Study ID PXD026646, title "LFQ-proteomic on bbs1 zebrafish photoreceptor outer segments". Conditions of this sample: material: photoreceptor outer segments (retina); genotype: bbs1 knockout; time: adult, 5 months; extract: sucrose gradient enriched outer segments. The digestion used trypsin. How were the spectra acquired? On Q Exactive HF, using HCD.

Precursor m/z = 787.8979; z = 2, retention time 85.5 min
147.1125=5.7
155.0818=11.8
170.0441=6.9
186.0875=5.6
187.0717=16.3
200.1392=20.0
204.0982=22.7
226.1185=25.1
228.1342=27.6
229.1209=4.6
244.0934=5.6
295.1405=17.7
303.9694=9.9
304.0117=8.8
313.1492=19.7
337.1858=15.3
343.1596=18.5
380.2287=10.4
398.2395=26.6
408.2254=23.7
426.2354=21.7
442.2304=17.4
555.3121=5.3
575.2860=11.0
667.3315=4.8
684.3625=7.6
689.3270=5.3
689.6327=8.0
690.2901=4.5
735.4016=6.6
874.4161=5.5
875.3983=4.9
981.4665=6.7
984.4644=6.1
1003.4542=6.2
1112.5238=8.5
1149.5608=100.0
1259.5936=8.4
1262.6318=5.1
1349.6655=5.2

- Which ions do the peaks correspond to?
  147.11	y1+ +K
735.40	y6+
981.47	y8+ +MD
1149.56	y10+ +PA
575.29	y10++
1262.63	y11+ +L
1349.67	y12+ +S
155.08	b2+ +PG
226.12	b3+ +A
313.15	b4+ +S
426.24	b5+ +L
295.14	b4-H2O+
408.23	b5-H2O+
398.24	a5+
442.23	internal-QALE
690.29	internal-PAMDFQ

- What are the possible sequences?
  PGASLPAMDFQALEK (99%)